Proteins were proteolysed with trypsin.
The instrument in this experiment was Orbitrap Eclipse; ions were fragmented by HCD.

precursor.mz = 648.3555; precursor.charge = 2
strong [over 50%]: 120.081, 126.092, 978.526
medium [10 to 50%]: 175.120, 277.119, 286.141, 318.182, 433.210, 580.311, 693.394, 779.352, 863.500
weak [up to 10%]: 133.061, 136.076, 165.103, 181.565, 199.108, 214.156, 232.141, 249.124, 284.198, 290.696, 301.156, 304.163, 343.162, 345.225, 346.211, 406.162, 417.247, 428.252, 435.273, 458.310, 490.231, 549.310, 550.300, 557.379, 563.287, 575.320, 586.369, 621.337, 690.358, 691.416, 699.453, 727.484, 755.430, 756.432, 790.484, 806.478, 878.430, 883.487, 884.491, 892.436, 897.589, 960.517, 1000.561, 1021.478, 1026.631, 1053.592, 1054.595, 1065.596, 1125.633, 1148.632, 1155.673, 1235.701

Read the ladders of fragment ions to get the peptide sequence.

The neutral mass calculated from the precursor m/z 648.3555 and charge 2+ is 1294.696 Da.

y series, C-terminal residue first, counted from water plus a proton (19.018):
y1 175.120: +156.102 = R
y2 304.163: +129.043 = E
y3 417.247: +113.084 = L/I
y4 580.311: +163.064 = Y
y5 693.394: +113.083 = L/I
y6 806.478: +113.084 = L/I
y7 863.500: +57.022 = G
y8 978.526: +115.026 = D
y(n) 1148.632: +170.106 = a gap (could be A + V, or G + L/I, in either order)
MH+ minus the last y ion: 147.07 = F

b ions in order from the N-terminus, measured from a proton (1.007):
b(n) 318.182: +317.175 = residues not identified by this step
b(n) 433.210: +115.028 = D
b(n) 490.231: +57.021 = G

Sequence with mass gaps: F<gap 170.106>DGLLYLER. Leu and Ile weigh the same, so both are written L.

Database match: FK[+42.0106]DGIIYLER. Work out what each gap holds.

K[+42.0106] weighs 170.106, for the gap of 170.106.
Whole peptide: calculated 1294.692 Da, measured 1294.696.

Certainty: 99%
Fragment assignments: 120.081 [imm. F] | 126.092 [imm. K(ac)-NH3] | 136.076 [imm. Y] | 175.120 [y1] | 284.198 [GII internal] | 286.141 [K[+42.0106]D internal] | 301.156 [b2-NH3] | 304.163 [y2] | 318.182 [b2] | 343.162 [K[+42.0106]DG internal] | 417.247 [y3] | 433.210 [b3] | 490.231 [b4] | 563.287 [y4-NH3] | 580.311 [y4] | 693.394 [y5] | 806.478 [y6] | 863.500 [y7] | 960.517 [y8-H2O] | 978.526 [y8] | 1148.632 [y9]